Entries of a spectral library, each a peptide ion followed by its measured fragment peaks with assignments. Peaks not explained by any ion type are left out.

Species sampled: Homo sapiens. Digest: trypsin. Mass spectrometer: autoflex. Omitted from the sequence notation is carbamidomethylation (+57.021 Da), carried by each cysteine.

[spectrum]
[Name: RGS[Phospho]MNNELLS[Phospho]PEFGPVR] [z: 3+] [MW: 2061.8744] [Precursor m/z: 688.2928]
| Peak m/z | Abund % | annotation |
| ----- | ----- | ----- |
| 655.639 | 100.0 | prec-98(3+) |
| 968.424 | 40.4 | y8 |
| 801.420 | 31.0 | y7 |
| 491.693 | 28.6 | b8(2+) |
| 869.304 | 21.3 | b7 |
| 435.151 | 19.1 | b7(2+) |
| 704.364 | 18.9 | y6 |
| 575.326 | 18.5 | y5 |
| 740.245 | 17.3 | b6 |
| 964.364 | 14.5 | b8-18 |
| 870.446 | 12.8 | y8-98 |
| 982.366 | 12.6 | b8 |
| 371.239 | 12.4 | y3 |
| 682.624 | 12.3 | prec-17(3+) |
| 435.724 | 12.2 | y8-98(2+) |
| 1164.481 | 12.2 | b10-98 |
| 583.743 | 12.0 | b10-98(2+) M+2 |
| 642.279 | 11.9 | b6-98 |
| 583.244 | 11.3 | b10-98(2+) M+1 |
| 582.745 | 11.0 | b10-98(2+) |
| 548.807 | 10.2 | y10-98(2+) |
| 428.261 | 9.9 | y4 |
| 401.219 | 9.7 | y7(2+) |
| 492.270 | 8.4 | y9-98(2+) |
Match probability: 0.99

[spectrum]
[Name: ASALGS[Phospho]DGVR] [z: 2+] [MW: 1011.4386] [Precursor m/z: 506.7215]
| Peak m/z | Abund % | annotation |
| ----- | ----- | ----- |
| 572.276 | 100.0 | y6-98 |
| 685.358 | 36.7 | y7-98 |
| 670.252 | 30.3 | y6 |
| 756.396 | 24.8 | y8-98 |
| 854.373 | 23.1 | y8 |
| 783.333 | 21.0 | y7 |
| 212.099 | 9.1 | b3-18 |
| 515.250 | 8.1 | y5-98 |
| 392.171 | 6.7 | y7(2+) |
| 941.400 | 5.3 | y9 |
| 471.201 | 2.9 | y9(2+) |
| 331.211 | 2.7 | y3 |
| 613.232 | 2.4 | y5 |
| 765.330 | 2.1 | y7-18 |
| 343.181 | 1.7 | y7-98(2+) |
| 446.230 | 1.7 | y4 |
| 469.240 | 1.5 | b6-98 |
| 497.717 | 1.4 | prec-18(2+) |
Match probability: 0.99